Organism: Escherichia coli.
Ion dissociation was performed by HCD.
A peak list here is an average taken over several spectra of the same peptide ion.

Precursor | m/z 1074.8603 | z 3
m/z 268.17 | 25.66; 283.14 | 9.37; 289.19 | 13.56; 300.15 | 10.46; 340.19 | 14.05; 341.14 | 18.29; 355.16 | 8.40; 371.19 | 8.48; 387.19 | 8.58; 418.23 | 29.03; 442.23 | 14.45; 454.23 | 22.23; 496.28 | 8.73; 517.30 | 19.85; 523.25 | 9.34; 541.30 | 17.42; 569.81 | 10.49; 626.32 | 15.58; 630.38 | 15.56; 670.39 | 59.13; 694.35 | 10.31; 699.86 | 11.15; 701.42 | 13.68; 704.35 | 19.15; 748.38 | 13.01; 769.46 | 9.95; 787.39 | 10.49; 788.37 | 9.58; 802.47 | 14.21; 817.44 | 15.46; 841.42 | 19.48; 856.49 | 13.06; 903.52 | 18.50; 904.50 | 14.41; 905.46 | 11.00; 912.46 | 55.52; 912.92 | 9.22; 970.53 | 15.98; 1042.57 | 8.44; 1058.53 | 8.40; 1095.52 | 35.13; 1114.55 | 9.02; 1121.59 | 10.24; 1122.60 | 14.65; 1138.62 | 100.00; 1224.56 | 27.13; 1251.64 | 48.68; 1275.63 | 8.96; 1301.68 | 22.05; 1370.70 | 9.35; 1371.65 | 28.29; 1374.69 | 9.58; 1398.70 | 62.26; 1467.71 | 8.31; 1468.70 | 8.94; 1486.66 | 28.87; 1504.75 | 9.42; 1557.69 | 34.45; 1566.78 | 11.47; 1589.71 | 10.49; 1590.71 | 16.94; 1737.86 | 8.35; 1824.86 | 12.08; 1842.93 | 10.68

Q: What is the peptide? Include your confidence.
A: LDGASLHFAPLEFPAVADFE(diox)C(cam)TTALVEAAK
Confidence: high
Other contenders: none in contention

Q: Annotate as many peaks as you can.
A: y3 (289.19); y4 (418.23); y5 (517.30); y6 (630.38); y7 (701.42); y8 (802.47); y9 (903.52); y12 (1371.65); y13 (1486.66); y14 (1557.69); y17 (1824.86); b7 (694.35); b8 (841.42); b9 (912.46); b11 (1122.60); b12 (1251.64); b12²⁺ (626.32); b13 (1398.70); b13²⁺ (699.86); b14²⁺ (748.38); b15 (1566.78); b27²⁺ (1467.71); a13 (1370.70); internal PAV (268.17); internal VEA (300.15); internal PLE (340.19); internal VEAA (371.19); internal PAVAD (454.23)

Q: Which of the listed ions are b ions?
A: b7, b8, b9, b11, b12, b13, b14, b15 and b27.

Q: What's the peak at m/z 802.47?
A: The ion y8 accounts for m/z 802.47: the last 8 residues (TALVEAAK), charge 1+.

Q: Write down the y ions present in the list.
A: y3, y4, y5, y6, y7, y8, y9, y12, y13, y14 and y17.

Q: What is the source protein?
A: Uridine phosphorylase (udp, P12758), residues 116 to 145.